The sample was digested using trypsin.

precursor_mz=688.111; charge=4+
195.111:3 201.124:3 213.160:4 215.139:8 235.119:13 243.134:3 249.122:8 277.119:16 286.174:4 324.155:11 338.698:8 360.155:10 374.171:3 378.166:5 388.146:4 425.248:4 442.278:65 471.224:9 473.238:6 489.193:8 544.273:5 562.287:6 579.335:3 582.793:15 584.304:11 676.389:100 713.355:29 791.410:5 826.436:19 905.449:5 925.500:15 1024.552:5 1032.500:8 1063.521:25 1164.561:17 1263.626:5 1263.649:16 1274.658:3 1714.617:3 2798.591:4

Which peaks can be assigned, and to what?
442.278 = y4; 579.335 = y5 +H; 676.389 = y6 +P; 338.698 = y6^2; 791.410 = y7 +D; 905.449 = y8 +N; 1063.521 = y10 +GT; 582.793 = y11^2 +T; 1263.649 = y12 +V; 277.119 = b2 +FE; 378.166 = b3 +T; 562.287 = b5 +LA; 1032.500 = b9; 425.248 = y4-17; 360.155 = b3-18; 473.238 = b4-18; 544.273 = b5-18; 249.122 = a2; 195.111 = int. PP; 201.124 = int. VT; 213.160 = int. LV; 215.139 = int. TL; 235.119 = int. PH; 243.134 = int. IE; 286.174 = int. TLA; 324.155 = int. PPE; 374.171 = int. PEF; 388.146 = int. GTND; 471.224 = int. PPEF; 584.304 = int. PPEFI; 713.355 = int. PPEFIE

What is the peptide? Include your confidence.
FETLAPPEFIELVVTGTNDPHPGLR (prob. 99%)

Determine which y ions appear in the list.
y4, y5, y6, y7, y8, y10, y11 and y12.

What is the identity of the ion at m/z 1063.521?
You are looking at y10 at m/z 1063.521, which corresponds to the last 10 residues (GTNDPHPGLR), charge 1+.

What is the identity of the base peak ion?
mz=676.389; ion=y6; description=the last 6 residues (PHPGLR), charge 1+

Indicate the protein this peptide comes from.
Uncharacterized protein (SMACR_03336, A0A8S8ZG01), residues 1276 to 1300.